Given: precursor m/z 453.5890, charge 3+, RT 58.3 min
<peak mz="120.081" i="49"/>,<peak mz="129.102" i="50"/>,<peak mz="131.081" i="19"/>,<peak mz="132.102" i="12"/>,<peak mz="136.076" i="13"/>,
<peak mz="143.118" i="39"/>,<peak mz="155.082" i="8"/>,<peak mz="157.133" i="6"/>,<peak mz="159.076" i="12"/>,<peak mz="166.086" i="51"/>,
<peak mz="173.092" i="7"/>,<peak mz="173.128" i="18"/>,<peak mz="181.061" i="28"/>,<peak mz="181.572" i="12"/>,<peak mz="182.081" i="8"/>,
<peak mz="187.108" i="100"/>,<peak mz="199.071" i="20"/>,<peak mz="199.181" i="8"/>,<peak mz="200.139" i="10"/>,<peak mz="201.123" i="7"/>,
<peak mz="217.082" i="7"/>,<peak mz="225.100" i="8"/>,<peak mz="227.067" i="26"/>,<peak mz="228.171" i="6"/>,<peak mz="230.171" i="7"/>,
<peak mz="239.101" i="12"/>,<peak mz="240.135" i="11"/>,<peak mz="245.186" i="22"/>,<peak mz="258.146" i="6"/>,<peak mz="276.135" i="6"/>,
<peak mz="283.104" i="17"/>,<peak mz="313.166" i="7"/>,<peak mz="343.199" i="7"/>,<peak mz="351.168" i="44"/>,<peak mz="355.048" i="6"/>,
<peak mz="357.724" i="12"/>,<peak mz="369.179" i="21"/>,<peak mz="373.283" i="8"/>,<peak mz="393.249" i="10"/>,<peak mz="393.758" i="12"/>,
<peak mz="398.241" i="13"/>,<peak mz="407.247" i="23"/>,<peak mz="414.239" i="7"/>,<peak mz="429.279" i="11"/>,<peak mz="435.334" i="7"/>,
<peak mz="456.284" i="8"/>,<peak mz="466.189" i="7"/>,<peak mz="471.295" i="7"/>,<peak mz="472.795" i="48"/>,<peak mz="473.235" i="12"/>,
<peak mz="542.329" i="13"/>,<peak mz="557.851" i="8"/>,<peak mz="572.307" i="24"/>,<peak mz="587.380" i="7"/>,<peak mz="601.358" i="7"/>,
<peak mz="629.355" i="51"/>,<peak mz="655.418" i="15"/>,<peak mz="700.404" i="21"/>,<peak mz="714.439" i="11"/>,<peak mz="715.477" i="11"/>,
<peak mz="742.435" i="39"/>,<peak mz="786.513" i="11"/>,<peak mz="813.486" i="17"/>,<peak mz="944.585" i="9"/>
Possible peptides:
- EDGISAAKDVKLL (near certain)
Modifications: none
Calculated monoisotopic mass: 1357.7453 Da
Error: -0.1 ppm
Intensity explained: 17%
Cleavages seen: 9 of 12
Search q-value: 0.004
Protein match: Guanine nucleotide-binding protein G(o) subunit alpha (GNAO1, P09471)
Location: 25-37
Organism: Homo sapiens
Measured neutral mass: 1357.745 Da
Termini: one end was not made by the enzyme
Ions assigned: y1 132.10 | a2 217.08 | b2-H2O 227.07 | y2 245.19 | y3 373.28 | y7(2+) 393.76 | y8(2+) 429.28 | y9(2+) 472.80 | y11(2+) 557.85 | y5 587.38 | y6 715.48 | y7 786.51 | y9 944.59

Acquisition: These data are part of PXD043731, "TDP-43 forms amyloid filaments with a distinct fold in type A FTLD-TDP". The sample under study is from Homo sapiens. Protein cleavage by chymotrypsin. Fragmentation by HCD; spectra measured on Orbitrap Eclipse.